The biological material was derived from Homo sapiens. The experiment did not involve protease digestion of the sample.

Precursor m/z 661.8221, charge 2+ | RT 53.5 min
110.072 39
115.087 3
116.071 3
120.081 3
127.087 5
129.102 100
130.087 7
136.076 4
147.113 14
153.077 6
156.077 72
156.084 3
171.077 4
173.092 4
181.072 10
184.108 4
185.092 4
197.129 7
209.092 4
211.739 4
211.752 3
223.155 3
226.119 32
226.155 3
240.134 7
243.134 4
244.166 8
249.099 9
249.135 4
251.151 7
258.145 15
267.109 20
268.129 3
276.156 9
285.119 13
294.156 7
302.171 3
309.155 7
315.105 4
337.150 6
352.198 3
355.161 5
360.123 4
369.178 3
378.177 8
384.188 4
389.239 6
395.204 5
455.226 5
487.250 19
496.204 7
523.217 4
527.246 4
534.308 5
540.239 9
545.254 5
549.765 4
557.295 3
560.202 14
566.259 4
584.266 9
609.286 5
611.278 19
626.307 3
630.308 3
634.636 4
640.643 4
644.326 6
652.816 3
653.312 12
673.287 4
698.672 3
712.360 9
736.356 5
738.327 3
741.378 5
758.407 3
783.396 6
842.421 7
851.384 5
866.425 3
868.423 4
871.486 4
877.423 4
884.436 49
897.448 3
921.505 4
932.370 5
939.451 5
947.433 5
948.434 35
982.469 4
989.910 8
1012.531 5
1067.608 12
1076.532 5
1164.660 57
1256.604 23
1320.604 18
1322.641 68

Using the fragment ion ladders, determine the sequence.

With m/z 661.8221 and charge 2+, the precursor has a neutral mass of 1321.630 Da.

y series (read from the C-terminus; start 19.018, water plus a proton):
y1 156.077: +137.059 = H
y2 285.119: +129.042 = E
y3 384.188: +99.069 = V
y4 455.226: +71.038 = A
y5 584.266: +129.040 = E
y6 712.360: +128.094 = K
y7 783.396: +71.036 = A
y8 897.448: +114.052 = N
From the last y ion to the intact peptide (MH+): 425.19 = a gap of unknown composition

b ladder, starting at 1.007 for a proton, read from the N-terminus:
b 540.239: +539.232 = a gap of unknown composition
b 611.278: +71.039 = A
b 868.423: +257.145 = tentatively E + K, or R + T, order unknown
b 939.451: +71.028 = A
From the last b ion to the whole peptide (MH+ - H2O): 365.18 = a gap of unknown composition

That gives <gap 425.19>NAKEAVEH; these steps do not settle the rest.

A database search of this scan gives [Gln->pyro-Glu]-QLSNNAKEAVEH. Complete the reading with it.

Gap 425.19 -> [Gln->pyro-Glu]-QLSN (425.191)
Peptide mass: 1321.626 Da (calculated).

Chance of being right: 99%
Ions assigned: H immonium = 110.07; y1 = 156.08; a2 = 197.13; y2-H2O = 267.11; y2 = 285.12; y3 = 384.19; y4 = 455.23; b5-NH3 = 523.22; b5 = 540.24; y10++ = 549.77; y5-H2O = 566.26; y5 = 584.27; b6 = 611.28; parent-H2O++ = 652.82; parent-NH3++ = 653.31; y6 = 712.36; y7 = 783.40; b8-NH3 = 851.38; b8 = 868.42; y8 = 897.45; b9 = 939.45